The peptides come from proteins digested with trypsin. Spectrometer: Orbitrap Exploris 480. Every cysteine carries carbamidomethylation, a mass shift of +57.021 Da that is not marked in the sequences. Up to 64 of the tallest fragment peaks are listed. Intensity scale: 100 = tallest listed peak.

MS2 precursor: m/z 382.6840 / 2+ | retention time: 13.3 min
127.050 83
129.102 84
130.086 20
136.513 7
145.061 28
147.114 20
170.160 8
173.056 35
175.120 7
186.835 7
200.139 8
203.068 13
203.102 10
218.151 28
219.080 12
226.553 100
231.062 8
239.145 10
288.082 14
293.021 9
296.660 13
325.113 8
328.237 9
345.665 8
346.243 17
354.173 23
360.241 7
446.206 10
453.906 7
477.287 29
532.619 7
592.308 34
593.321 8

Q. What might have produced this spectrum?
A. {"GDDMKAK": 0.99}

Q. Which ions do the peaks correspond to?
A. 129.102 is y1-H2O, 173.056 is b2, 592.308 is y5, 477.287 is y4, 145.061 is a2, 218.151 is y2, 354.173 is y6++, 130.086 is y1-NH3, 147.114 is y1, 346.243 is y3, 288.082 is b3, 296.660 is y5++, 203.068 is int DD-CO, 446.206 is int DMKA, 239.145 is y4++, 328.237 is y3-H2O, 200.139 is y2-H2O, 231.062 is int DD, 345.665 is y6-NH3++

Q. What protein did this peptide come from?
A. Ferredoxin (ENT72_01195, A0A172T4G9, Fervidobacterium pennivorans), residues 27 to 33 (not unique: other genes encoding it, 3).